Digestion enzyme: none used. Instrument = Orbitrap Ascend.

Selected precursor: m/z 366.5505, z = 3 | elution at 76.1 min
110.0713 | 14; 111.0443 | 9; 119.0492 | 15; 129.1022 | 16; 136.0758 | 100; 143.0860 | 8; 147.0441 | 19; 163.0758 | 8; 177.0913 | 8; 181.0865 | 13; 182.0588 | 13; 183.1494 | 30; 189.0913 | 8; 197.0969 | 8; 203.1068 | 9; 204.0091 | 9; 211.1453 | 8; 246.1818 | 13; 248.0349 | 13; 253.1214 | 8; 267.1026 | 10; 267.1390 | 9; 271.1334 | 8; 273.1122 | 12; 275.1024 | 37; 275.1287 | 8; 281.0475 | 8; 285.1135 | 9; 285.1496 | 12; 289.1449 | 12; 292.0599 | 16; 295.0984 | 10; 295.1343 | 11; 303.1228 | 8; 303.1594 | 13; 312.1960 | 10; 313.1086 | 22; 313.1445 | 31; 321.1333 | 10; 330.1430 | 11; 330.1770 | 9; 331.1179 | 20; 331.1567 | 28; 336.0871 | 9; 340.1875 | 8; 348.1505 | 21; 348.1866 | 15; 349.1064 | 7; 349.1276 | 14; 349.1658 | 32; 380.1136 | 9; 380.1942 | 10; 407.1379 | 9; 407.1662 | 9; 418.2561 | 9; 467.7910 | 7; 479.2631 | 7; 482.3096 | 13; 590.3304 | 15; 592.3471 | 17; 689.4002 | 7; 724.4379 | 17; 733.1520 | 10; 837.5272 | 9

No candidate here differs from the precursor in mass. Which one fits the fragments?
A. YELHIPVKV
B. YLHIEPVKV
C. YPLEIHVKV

C
Matched b and y fragment ions: 2 for A, 2 for B and 5 for C.

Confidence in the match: 99%
Peaks accounted for:
ion	m/z
immonium H	110.0713
immonium Y	136.0758
y2	246.1818
y8^3+	312.1960
y8^2+	467.7910
y4	482.3096
y6	724.4379
y7	837.5272